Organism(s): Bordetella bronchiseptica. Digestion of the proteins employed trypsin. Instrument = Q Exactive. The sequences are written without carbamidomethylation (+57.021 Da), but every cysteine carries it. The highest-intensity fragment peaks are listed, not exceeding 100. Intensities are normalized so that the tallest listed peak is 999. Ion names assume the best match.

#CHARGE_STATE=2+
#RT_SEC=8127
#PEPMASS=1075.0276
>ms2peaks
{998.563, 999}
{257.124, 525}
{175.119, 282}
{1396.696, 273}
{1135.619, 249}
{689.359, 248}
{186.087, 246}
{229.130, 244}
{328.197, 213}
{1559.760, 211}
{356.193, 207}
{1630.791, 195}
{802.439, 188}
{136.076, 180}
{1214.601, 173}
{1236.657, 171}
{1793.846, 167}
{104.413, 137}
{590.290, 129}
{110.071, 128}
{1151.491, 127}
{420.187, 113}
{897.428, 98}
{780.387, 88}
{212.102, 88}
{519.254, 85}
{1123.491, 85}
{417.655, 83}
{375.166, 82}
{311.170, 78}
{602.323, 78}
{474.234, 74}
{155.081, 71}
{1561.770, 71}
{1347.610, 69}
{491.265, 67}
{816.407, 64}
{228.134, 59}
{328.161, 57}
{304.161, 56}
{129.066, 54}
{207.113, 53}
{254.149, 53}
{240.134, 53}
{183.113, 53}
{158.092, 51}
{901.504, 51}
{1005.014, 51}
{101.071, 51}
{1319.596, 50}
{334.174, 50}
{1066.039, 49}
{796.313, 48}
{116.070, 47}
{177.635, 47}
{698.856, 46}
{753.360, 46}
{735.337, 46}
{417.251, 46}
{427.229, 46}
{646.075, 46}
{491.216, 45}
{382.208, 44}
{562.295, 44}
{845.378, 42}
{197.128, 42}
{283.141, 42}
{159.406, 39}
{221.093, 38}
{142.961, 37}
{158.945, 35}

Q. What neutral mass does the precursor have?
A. The value is 2148.041 Da, the product of (m/z − 1.00728) and 2.

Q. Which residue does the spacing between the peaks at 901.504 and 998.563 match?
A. Gap: 97.059 | Match: proline (P) | Residue mass: 97.053

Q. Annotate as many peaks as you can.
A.
m/z 175.119: y1 +R
m/z 304.161: y2 +E
m/z 417.251: y3 +I
m/z 602.323: y6 +GGA
m/z 689.359: y7 +S
m/z 802.439: y8 +L
m/z 901.504: y9 +V
m/z 998.563: y10 +P
m/z 1135.619: y11 +H
m/z 1236.657: y12 +T
m/z 1396.696: y13 +C
m/z 698.856: y13 2+
m/z 1559.760: y14 +Y
m/z 780.387: y14 2+
m/z 1630.791: y15 +A
m/z 1793.846: y16 +Y
m/z 897.428: y16 2+
m/z 129.066: b2 +GA
m/z 186.087: b3 +G
m/z 257.124: b4 +A
m/z 356.193: b5 +V
m/z 519.254: b6 +Y
m/z 590.290: b7 +A
m/z 753.360: b8 +Y
m/z 1151.491: b11 +CTH
m/z 1347.610: b13 +PV
m/z 491.265: y10-NH3 2+
m/z 735.337: b8-H2O
m/z 101.071: a2
m/z 158.092: a3
m/z 229.130: a4
m/z 328.197: a5
m/z 562.295: a7
m/z 1123.491: a11
m/z 1066.039: precursor-H2O 2+
m/z 197.128: internal PV
m/z 228.134: internal GAV
m/z 334.174: internal AVY
m/z 110.071: imm(H)
m/z 136.076: imm(Y)

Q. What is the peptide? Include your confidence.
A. GAGAVYAYCTHPVLSGGAIER - 99%

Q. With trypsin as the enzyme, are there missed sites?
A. Count: 0.